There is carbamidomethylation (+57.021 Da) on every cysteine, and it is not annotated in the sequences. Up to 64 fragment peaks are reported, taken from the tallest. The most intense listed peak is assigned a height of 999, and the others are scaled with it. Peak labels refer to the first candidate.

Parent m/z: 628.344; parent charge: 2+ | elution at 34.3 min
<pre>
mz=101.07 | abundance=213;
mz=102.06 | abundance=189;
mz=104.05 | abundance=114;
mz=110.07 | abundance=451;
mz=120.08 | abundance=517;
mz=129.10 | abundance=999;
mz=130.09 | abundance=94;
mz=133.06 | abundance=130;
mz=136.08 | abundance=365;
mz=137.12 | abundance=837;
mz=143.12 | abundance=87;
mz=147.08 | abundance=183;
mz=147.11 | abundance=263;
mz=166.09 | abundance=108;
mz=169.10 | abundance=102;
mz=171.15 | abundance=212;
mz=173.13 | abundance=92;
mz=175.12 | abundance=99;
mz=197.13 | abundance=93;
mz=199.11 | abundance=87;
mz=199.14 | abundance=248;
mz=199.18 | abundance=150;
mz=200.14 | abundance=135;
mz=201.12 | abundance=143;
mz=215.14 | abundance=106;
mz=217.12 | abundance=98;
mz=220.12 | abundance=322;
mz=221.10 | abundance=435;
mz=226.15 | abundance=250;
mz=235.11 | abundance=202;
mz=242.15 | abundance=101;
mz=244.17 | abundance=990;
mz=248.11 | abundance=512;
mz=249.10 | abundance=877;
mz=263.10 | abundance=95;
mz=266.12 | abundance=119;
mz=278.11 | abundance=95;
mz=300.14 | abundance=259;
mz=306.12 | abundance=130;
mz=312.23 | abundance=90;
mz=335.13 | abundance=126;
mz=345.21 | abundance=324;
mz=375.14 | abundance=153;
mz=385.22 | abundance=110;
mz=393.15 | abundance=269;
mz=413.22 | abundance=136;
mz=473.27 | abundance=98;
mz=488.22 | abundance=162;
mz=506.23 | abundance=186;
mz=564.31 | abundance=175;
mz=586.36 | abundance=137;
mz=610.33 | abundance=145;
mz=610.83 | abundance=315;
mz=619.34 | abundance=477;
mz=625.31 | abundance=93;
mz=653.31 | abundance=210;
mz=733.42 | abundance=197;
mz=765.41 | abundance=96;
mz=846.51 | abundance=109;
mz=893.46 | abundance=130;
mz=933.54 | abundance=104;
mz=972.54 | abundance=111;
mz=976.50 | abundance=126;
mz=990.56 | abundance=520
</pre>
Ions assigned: 147.11 -> y1 +K | 244.17 -> y2 +P | 345.21 -> y3 +T | 473.27 -> y4 +Q | 586.36 -> y5 +L | 733.42 -> y6 +F | 846.51 -> y7 +L | 933.54 -> y8 +S | 990.56 -> y9 +G | 564.31 -> y10^2+ +H | 266.12 -> b2 +QH | 129.10 -> y1-H2O | 130.09 -> y1-NH3 | 226.15 -> y2-H2O | 972.54 -> y9-H2O | 248.11 -> b2-H2O | 249.10 -> b2-NH3 | 306.12 -> b3-NH3 | 393.15 -> b4-NH3 | 506.23 -> b5-NH3 | 653.31 -> b6-NH3 | 765.41 -> b7-H2O | 893.46 -> b8-H2O | 101.07 -> a1 | 619.34 -> parent-H2O^2+ | 173.13 -> int(SL-CO) | 199.11 -> int(TP) | 201.12 -> int(SL) | 242.15 -> int(LQ) | 110.07 -> imm(H) | 120.08 -> imm(F)
Shortlist:
1) QHGSLFLQTPK [99%]
Elemental formula: C57H90N16O16
Intensity explained: 59%
Bond coverage: 10 of 10
Source protein: L-lactate dehydrogenase B chain (LDHB, P07195)
Residues: 67-77
Measured neutral mass: 1254.673 Da

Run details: Source species: Homo sapiens. The sample: material: cell lysate; method: SILAC, Q Exactive; silac pair: MCF-10A vs MCF-7. Peptides were fragmented with HCD.